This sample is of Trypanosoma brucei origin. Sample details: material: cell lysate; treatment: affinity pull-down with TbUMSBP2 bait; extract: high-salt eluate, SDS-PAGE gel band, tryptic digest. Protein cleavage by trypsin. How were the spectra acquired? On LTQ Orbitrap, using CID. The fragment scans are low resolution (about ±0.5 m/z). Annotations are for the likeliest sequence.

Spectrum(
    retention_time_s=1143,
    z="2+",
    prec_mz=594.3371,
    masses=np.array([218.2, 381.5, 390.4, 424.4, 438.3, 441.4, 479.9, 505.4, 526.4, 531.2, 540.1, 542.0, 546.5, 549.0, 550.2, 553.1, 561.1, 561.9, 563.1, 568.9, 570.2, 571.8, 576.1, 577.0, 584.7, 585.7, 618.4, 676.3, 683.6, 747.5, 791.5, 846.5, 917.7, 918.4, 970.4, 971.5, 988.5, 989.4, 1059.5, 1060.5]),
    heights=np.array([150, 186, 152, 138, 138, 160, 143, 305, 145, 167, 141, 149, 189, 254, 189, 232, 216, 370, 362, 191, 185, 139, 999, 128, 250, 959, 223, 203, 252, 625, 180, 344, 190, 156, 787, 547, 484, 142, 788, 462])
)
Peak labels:
218.2: y2
424.4: b5-NH3
441.4: b5
505.4: y5
570.2: b6
585.7: parent-H2O(2+)
618.4: y6
683.6: b7
747.5: y7
846.5: y8
917.7: y9
970.4: b10
971.5: b10+i
988.5: y10
989.4: y10+i
1059.5: y11
1060.5: y11+i
Candidate sequences: {"KAAAVELSAEAK": "99%"}
Precursor mass error: +3.3 ppm | Explained intensity: 56% | Cleavages seen: 8 of 11 | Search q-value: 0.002 | Taxon: Trypanosoma brucei | Order not fixed by the main ion series: S8-E10, A11-K12